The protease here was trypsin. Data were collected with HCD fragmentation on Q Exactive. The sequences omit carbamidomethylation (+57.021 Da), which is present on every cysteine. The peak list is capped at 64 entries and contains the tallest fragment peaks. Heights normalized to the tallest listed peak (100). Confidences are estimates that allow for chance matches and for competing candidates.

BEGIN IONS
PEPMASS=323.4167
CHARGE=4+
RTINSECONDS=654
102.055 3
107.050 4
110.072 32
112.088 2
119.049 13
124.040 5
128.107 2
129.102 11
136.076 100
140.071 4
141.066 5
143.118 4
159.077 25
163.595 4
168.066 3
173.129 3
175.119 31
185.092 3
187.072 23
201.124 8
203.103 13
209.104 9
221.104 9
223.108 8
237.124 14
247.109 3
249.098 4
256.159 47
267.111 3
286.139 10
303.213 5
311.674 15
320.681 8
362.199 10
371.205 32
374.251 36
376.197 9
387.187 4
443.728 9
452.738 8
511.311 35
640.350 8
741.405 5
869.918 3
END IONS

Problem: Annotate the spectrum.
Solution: immonium Y 136.076, y4++ 256.159, y3 374.251, y4 511.311, immonium H 110.072, y6++ 371.205, y1 175.119, a2 159.077, b2 187.072, y5-H2O++ 311.674, y6-H2O++ 362.199, b3 286.139, int(HA) 209.104, y7-H2O++ 443.728, y5 640.350, y5++ 320.681, y7++ 452.738, int(VT) 201.124, y2 303.213, y6 741.405, b4 387.187, int(EH-H2O) 249.098, immonium E 102.055, int(VT-CO) 173.129, int(EH) 267.111, immonium R-NH3 112.088

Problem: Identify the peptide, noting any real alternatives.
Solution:
1. DAVTYTEHAKR (very high, 99%)

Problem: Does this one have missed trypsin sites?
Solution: It contains 1, located after K10.

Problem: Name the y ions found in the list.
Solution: y1, y2, y3, y4, y5, y6 and y7.

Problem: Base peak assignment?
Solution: m/z 136.076 is assigned as immonium Y, that is, the immonium ion of tyrosine.